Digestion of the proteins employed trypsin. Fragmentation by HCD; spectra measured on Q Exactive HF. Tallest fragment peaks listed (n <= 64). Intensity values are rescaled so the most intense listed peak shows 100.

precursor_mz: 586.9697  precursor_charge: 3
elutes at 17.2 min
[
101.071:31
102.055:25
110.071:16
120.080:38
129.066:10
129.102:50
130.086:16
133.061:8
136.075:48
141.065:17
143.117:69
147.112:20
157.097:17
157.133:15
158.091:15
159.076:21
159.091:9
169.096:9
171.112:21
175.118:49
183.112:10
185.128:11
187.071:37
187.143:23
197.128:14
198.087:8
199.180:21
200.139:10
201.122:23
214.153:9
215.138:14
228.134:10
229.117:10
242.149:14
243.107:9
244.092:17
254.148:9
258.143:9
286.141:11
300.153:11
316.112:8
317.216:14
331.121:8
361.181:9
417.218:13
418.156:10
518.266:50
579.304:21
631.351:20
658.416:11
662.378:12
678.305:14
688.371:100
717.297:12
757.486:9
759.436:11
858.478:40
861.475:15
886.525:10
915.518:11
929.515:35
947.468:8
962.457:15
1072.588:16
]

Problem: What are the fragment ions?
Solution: 175.118 -> y(1) +R, 417.218 -> y(3) +NQ, 518.266 -> y(4) +T, 631.351 -> y(5) +I, 688.371 -> y(6) +G, 858.478 -> y(8) +GI, 929.515 -> y(9) +A, 187.071 -> b(2) +AD, 300.153 -> b(3) +I, 717.297 -> b(7), 158.091 -> y(1)-NH3, 159.076 -> a(2), 228.134 -> int GIG, 242.149 -> int IAG, 331.121 -> int SDQ, 418.156 -> int SSDQ, 101.071 -> Imm-Q

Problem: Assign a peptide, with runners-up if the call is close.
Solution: ADISSDQIAGIGITNQR
Estimated confidence: 99%